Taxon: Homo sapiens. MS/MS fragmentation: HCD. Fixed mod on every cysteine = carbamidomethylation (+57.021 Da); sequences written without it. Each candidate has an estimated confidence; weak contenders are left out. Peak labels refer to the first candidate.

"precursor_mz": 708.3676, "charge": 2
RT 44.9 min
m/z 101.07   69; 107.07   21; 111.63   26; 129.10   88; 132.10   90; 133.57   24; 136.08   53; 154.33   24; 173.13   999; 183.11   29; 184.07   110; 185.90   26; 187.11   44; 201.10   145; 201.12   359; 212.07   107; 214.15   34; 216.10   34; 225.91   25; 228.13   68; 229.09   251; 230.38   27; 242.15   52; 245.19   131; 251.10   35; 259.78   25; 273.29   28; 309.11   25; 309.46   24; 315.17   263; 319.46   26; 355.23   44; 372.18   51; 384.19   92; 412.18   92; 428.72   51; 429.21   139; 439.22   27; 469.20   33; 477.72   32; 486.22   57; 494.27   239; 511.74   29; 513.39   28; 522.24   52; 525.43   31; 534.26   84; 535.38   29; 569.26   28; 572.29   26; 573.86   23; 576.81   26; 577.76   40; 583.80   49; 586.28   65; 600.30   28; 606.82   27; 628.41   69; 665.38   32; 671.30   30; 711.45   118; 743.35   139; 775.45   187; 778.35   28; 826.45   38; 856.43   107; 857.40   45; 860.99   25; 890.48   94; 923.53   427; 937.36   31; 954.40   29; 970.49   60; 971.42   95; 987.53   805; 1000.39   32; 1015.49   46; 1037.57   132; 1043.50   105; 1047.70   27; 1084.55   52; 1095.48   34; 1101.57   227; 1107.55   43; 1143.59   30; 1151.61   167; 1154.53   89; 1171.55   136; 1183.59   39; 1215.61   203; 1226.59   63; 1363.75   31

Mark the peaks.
[(173.13, "a(2)"), (987.53, "y(8)"), (923.53, "y(8)-64"), (201.12, "b(2)"), (315.17, "b(3)"), (229.09, "int. NN"), (494.27, "y(8)(2+)"), (1101.57, "y(9)"), (1215.61, "y(10)"), (775.45, "y(6)"), (1151.61, "y(10)-64"), (201.10, "int. NN-28"), (743.35, "int. PDM[Oxidation]RVQ"), (429.21, "b(4)"), (1171.55, "b(10)"), (1037.57, "y(9)-64"), (245.19, "y(2)"), (711.45, "y(6)-64"), (1043.50, "b(9)"), (890.48, "y(7)"), (412.18, "b(4)-17"), (132.10, "y(1)"), (1154.53, "b(10)-17"), (628.41, "y(5)"), (101.07, "Imm-Q"), (228.13, "int. IN"), (586.28, "b(10)(2+)"), (970.49, "y(8)-17"), (242.15, "int. QI"), (1084.55, "y(9)-17"), (522.24, "b(9)(2+)"), (1015.49, "a(9)"), (355.23, "y(3)-18"), (1107.55, "b(10)-64"), (577.76, "b(10)-17(2+)"), (214.15, "int. QI-28"), (183.11, "b(2)-18")]

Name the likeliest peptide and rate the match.
* SINNPDM[Oxidation]RVQIL [99%]